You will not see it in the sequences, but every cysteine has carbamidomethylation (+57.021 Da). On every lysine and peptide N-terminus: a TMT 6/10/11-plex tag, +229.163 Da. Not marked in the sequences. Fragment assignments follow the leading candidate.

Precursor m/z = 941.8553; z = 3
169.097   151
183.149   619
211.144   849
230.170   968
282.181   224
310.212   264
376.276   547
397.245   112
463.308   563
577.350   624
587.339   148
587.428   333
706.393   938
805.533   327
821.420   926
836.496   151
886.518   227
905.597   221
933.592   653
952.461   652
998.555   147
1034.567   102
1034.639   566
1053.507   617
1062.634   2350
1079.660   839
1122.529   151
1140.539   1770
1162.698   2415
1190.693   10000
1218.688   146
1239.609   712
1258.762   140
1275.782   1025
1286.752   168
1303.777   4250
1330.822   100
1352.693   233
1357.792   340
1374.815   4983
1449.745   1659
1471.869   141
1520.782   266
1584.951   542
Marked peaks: [(169.10, "internal AP"), (183.15, "internal PL-CO"), (211.14, "internal PL"), (230.17, "whole tag"), (282.18, "internal IAP"), (310.21, "internal PLV"), (376.28, "y1"), (397.25, "internal PLVS"), (463.31, "y2"), (577.35, "y3"), (587.34, "b6-NH3++"), (587.43, "b1"), (706.39, "y4"), (805.53, "b3"), (821.42, "y5"), (905.60, "a4"), (933.59, "b4"), (952.46, "y6"), (1034.64, "a5"), (1053.51, "y7"), (1062.63, "b5"), (1122.53, "y8-H2O"), (1140.54, "y8"), (1162.70, "a6"), (1190.69, "b6"), (1239.61, "y9"), (1275.78, "a7"), (1286.75, "b7-NH3"), (1303.78, "b7"), (1352.69, "y10"), (1357.79, "b8-NH3"), (1374.82, "b8"), (1449.75, "y11"), (1471.87, "b9"), (1520.78, "y12"), (1584.95, "b10")]
Top hit: KFAQEQIAPLVSTMDENSK
Est. probability: 0.99
Also possible: none found
Modifications: only the fixed ones
Calculated monoisotopic mass: 2822.5457 Da
Bonds covered: 17 of 18
From protein: Short/branched chain specific acyl-CoA dehydrogenase, mitochondrial (ACADSB, P45954)
Species: Homo sapiens
Observed mass: 2822.544 Da

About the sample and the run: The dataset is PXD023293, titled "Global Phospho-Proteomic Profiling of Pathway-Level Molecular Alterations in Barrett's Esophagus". The biological material was derived from Homo sapiens. Recorded for this sample: material: esophageal biopsy; multiplexed: Barrett's esophagus, paired adjacent normal and non-Barrett's control biopsies. Protein digestion was performed with trypsin. The data come from Q Exactive HF-X. The peak lists were processed by MaxQuant, which moves fragments of known charge to their 1+ m/z.